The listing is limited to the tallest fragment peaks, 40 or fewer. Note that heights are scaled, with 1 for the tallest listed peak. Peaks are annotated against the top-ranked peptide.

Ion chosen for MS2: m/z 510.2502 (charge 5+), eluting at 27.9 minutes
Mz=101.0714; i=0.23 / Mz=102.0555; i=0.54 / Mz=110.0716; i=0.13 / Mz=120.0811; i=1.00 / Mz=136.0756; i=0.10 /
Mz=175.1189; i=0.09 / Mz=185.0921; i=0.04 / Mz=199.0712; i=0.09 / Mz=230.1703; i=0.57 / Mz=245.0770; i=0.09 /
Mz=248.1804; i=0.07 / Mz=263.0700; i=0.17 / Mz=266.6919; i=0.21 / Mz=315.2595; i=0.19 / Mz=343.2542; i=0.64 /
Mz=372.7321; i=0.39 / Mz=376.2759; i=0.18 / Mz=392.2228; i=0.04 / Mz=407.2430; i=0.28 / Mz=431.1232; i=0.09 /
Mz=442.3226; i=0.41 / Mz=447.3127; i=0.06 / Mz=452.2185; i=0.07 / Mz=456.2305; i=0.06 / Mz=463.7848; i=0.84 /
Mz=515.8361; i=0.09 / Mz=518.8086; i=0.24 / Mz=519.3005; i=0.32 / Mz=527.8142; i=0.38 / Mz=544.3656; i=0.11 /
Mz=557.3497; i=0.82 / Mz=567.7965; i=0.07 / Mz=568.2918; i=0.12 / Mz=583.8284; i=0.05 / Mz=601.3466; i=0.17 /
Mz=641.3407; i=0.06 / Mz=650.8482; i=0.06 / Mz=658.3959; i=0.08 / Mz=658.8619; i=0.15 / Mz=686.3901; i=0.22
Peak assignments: 101.0714 Q immonium | 102.0555 E immonium | 120.0811 F immonium | 230.1703 cleaved tag | 245.0770 DE internal | 263.0700 DM(+15.99) internal | 266.6919 y2 2+ | 315.2595 a1 | 343.2542 b1 | 372.7321 y4 2+ | 376.2759 y1 | 407.2430 y5-H3PO4 2+ | 442.3226 b2 | 456.2305 y5 2+ | 463.7848 y6-H3PO4 2+ | 527.8142 y7-H3PO4 2+ | 557.3497 b3 | 567.7965 y7-H2O 2+ | 568.2918 y7-NH3 2+ | 601.3466 y8-H3PO4 2+ | 658.3959 a4 | 658.8619 y9-H3PO4 2+ | 686.3901 b4
Call: (+229.16)-IVDEQGDM(+15.99)DFQIS(+79.97)PDRK(+229.16), very strong
Elemental formula: C100[13C]8H174N25[15N]2O39PS; Calculated monoisotopic mass: 2546.2130 Da; Error: +0.6 ppm; Matched intensity: 82%; Backbone bonds with an ion: 8 of 16; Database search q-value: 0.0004; Precursor neutral mass: 2546.215 Da; Order not shown by the fragments: Q5-I12, P14-D15

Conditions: Sample source (organism): Mus musculus. The sample: method: TMT labelled, phosphopeptide enrichment, LC-MS/MS. Proteins were digested with trypsin. Fragmentation used: HCD.